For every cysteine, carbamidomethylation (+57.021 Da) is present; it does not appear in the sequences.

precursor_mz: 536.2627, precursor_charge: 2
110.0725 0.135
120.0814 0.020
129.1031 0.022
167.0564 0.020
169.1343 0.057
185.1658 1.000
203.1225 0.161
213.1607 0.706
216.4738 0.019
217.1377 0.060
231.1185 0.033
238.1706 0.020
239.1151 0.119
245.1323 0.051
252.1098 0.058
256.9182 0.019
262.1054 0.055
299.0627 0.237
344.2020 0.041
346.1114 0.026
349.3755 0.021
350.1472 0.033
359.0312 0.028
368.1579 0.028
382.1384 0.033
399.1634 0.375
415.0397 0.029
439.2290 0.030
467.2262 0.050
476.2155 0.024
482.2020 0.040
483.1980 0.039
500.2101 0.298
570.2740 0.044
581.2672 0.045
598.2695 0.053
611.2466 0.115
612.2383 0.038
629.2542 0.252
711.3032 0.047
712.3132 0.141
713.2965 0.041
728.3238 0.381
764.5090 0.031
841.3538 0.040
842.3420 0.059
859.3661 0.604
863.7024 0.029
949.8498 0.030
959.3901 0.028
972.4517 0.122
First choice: VLMVETHNE
Probability correct: 99%
Modifications: none; Molecular formula: C45H74N12O16S; Calculated mass: 1070.5066 Da; Error: +3.9 ppm; Share of listed intensity explained: 82%; Cleavages seen: 7 of 8; Protein match: Transforming growth factor beta-1 proprotein (TGFB1, P01137); Order taken from the database: N8-E9
Annotation: {"185.1658": "a2", "213.1607": "b2", "859.3661": "y7", "728.3238": "y6", "399.1634": "y3", "500.2101": "y4", "629.2542": "y5", "203.1225": "int MV-CO", "110.0725": "H immonium", "972.4517": "y8", "239.1151": "int TH", "611.2466": "y5-H2O", "217.1377": "int LM-CO", "842.3420": "y7-NH3", "252.1098": "int HN", "262.1054": "y2", "245.1323": "int LM", "467.2262": "int VETH", "711.3032": "y6-NH3", "344.2020": "b3", "841.3538": "y7-H2O", "482.2020": "y4-H2O", "350.1472": "int ETH-H2O", "382.1384": "y3-NH3", "231.1185": "int MV", "368.1579": "int ETH"}

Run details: organism=Homo sapiens. These are HCD spectra.